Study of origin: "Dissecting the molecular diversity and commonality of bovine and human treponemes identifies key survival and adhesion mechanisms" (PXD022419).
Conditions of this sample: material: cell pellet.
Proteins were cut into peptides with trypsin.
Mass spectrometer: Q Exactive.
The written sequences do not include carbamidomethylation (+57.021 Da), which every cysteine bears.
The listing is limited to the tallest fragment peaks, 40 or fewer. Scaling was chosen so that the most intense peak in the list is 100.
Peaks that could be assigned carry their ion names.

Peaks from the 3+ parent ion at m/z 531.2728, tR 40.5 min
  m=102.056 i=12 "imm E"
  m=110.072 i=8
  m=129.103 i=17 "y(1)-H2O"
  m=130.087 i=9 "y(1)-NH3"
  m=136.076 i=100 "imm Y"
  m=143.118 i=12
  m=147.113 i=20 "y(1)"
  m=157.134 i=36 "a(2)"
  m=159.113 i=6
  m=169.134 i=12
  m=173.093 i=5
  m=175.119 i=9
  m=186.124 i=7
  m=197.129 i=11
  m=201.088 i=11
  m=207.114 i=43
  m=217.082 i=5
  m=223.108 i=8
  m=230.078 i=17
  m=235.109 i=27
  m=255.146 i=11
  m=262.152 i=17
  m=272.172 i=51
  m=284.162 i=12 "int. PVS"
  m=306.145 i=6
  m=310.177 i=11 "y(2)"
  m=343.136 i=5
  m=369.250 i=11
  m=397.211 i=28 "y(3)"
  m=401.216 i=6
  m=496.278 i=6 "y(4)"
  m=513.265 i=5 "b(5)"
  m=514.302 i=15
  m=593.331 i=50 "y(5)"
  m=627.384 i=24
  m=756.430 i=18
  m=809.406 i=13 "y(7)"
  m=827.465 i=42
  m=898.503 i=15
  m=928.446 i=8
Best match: AIDNVGNVSEPVSYK 0.99
Calculated monoisotopic mass: 1590.7890 Da | Mass error: +4.8 ppm | Explained intensity: 44% | From protein: Cadherin domain-containing protein (HMPREF9195_00103, A0AA87THL0) | Residues: 300-314 | Observed mass: 1590.797 Da
Probably mixed in: YAAEILEPR, charge 2, m/z 531.29; its peaks: y(1) 175.119, b(2) 235.109, y(2) 272.172, b(3) 306.145, y(3) 401.216, y(4) 514.302, y(5) 627.384, y(6) 756.430, y(7) 827.465, y(8) 898.503